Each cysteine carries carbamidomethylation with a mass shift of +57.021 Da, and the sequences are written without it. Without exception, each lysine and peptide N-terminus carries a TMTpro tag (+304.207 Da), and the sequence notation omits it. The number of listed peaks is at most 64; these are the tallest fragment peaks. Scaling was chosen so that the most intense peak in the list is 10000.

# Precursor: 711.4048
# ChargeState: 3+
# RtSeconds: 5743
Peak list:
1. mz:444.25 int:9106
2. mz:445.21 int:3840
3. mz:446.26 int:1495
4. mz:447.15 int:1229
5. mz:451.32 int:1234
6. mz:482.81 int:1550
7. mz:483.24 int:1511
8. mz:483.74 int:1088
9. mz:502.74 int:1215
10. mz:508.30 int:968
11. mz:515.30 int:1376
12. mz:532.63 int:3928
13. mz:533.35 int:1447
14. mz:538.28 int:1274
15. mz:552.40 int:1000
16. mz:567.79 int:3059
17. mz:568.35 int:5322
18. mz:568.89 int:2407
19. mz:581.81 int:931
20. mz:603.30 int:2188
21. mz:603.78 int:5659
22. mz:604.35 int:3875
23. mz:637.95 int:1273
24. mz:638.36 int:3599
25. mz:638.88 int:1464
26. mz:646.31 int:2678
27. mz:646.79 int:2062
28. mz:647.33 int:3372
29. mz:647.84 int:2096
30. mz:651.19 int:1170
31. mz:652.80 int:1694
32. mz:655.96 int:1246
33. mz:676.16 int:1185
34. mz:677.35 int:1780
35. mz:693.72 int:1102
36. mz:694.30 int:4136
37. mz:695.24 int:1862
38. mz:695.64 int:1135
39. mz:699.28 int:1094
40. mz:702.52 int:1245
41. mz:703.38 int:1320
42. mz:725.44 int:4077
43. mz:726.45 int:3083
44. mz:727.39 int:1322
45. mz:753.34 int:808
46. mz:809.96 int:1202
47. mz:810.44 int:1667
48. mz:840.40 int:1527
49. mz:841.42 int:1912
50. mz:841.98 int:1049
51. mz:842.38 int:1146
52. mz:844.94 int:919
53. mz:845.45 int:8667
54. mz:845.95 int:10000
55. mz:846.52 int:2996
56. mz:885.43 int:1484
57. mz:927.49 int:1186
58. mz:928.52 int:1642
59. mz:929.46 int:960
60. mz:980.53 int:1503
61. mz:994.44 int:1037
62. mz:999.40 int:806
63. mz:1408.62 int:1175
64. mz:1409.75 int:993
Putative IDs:
  LYAGLAAVAASDPLAPATR | 0.90
Modifications: only the fixed ones
Molecular formula: C90[13C]7H159N23[15N]2O28
Monoisotopic mass: 2131.1962 Da
Precursor mass error: -1.7 ppm
Matched intensity: 30%
Bond coverage: 7 of 18
From protein: Uncharacterized protein (KY5_4970, A0A291QEJ6)
Position in protein: 118-136
Taxon: Streptomyces formicae
Fragment assignments: y4 = 444.25 | b15++ = 845.45 | b10++ = 603.78 | y7 = 725.44 | b11++ = 647.33 | b9++ = 567.79 | y8 = 840.40 | y5 = 515.30 | b11-H2O++ = 637.95 | y14++ = 655.96 | b14++ = 809.96 | y9 = 927.49 | b12-H2O++ = 695.64

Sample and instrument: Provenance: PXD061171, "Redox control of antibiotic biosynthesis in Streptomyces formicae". Taxonomy: Streptomyces formicae. Conditions of this sample: material: whole-cell biomass; medium: SFM agar; time: 5 days growth. Digestion protease: trypsin. How were the spectra acquired? On Orbitrap Eclipse, using CID. The fragment scans are low resolution (about ±0.5 m/z).